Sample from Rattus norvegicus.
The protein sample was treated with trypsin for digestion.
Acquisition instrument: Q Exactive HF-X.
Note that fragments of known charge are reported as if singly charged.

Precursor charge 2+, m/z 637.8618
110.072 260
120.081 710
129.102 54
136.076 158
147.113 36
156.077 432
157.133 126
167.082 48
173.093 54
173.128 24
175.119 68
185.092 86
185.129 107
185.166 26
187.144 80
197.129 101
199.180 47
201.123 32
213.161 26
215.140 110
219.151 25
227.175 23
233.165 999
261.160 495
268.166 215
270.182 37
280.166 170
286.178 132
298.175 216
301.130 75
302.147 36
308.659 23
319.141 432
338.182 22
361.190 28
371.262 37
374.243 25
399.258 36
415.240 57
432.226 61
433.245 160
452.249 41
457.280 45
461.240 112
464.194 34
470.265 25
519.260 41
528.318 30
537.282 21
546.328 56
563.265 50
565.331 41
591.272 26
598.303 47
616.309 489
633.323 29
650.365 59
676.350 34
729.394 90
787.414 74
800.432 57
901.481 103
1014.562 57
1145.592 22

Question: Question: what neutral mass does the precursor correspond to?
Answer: 1273.709 Da, i.e. (m/z − 1.00728) × 2.

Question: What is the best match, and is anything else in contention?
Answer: FIITALPSIYH
Match probability: 0.99

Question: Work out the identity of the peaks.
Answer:
| m/z | ion |
|---|---|
| 156.077 | y1+ |
| 319.141 | y2+ |
| 432.226 | y3+ |
| 519.260 | y4+ |
| 616.309 | y5+ |
| 308.659 | y5++ |
| 729.394 | y6+ |
| 800.432 | y7+ |
| 901.481 | y8+ |
| 1014.562 | y9+ |
| 261.160 | b2+ |
| 374.243 | b3+ |
| 546.328 | b5+ |
| 301.130 | y2-H2O+ |
| 598.303 | y5-H2O+ |
| 457.280 | b4-H2O+ |
| 528.318 | b5-H2O+ |
| 233.165 | a2+ |
| 157.133 | internal AL-CO |
| 167.082 | internal PS-H2O |
| 173.093 | internal TA |
| 173.128 | internal SI-CO |
| 185.092 | internal PS |
| 185.129 | internal AL |
| 187.144 | internal IT-CO |
| 197.129 | internal IT-H2O |
| 199.180 | internal II-CO |
| 201.123 | internal SI |
| 215.140 | internal IT |
| 227.175 | internal II |
| 268.166 | internal ITA-H2O |
| 280.166 | internal LPS-H2O |
| 286.178 | internal ITA |
| 298.175 | internal LPS |
| 399.258 | internal IITA |
| 461.240 | internal PSIY |
| 110.072 | Imm-H |
| 120.081 | Imm-F |
| 136.076 | Imm-Y |

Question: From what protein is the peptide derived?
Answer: Thioredoxin-related transmembrane protein 1 (Tmx1, A0A8I6A1Z5), residues 165 to 175.

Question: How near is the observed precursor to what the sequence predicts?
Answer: Theoretical m/z = 637.8608, thus error = +1.6 ppm.